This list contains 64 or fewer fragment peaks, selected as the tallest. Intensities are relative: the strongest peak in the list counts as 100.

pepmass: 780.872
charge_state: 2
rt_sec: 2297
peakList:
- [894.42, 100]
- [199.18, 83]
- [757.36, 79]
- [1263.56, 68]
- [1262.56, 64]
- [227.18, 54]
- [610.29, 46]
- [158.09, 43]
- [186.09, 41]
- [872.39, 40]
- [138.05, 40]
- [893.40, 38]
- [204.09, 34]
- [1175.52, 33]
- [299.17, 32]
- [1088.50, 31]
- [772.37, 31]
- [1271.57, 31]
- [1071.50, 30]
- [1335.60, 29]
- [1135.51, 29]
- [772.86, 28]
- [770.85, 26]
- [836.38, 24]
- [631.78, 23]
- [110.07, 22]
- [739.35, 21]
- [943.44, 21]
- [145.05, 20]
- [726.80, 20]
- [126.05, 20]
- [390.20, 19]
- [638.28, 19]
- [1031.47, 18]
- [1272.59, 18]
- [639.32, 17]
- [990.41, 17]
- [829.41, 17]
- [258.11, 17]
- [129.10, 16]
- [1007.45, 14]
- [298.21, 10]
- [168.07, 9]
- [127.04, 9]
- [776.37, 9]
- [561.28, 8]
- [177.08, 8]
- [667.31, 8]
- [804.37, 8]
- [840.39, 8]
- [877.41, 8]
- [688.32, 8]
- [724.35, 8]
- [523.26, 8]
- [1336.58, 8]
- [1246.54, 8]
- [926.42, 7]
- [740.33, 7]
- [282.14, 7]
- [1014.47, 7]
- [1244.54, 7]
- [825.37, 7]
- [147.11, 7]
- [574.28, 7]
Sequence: NALSSGHHFSGSFGR 0.99
Elemental formula: C67H97N23O21; Calculated monoisotopic mass: 1559.7229 Da; Measured neutral mass: 1559.729 Da; Residues the ladder does not order: N1-A2, G11-R15
Explained peaks: [(894.42, "y8+"), (757.36, "y7+"), (1263.56, "y12+ isotope"), (1262.56, "y12+"), (610.29, "y6+"), (158.09, "a2+"), (186.09, "b2+"), (1175.52, "y11+"), (299.17, "b3+"), (1088.50, "y10+"), (631.78, "y12++"), (110.07, "imm. H"), (739.35, "y7-H2O+"), (1031.47, "y9+"), (639.32, "a7+"), (776.37, "a8+"), (667.31, "b7+"), (804.37, "b8+"), (688.32, "y13++"), (523.26, "y5+"), (740.33, "y7-NH3+"), (282.14, "b3-NH3+"), (1244.54, "y12-H2O+")]
Likely co-fragmented peptide: IIAEGANGPTTM(ox)GADK, charge 2, m/z 781.38; its peaks: y1+ 147.11, b2+ 227.18, b3+ 298.21, y4+ 390.20, y6+ 638.28, y8+ 836.38, y9+ 893.40

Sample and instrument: Sample organism: Mytilus edulis. Recorded for this sample: material: digestive gland mitochondria; extract: phosphoprotein enrichment; treatment: normoxic control. The peptides result from digestion with trypsin. What were the spectra measured on? Q Exactive.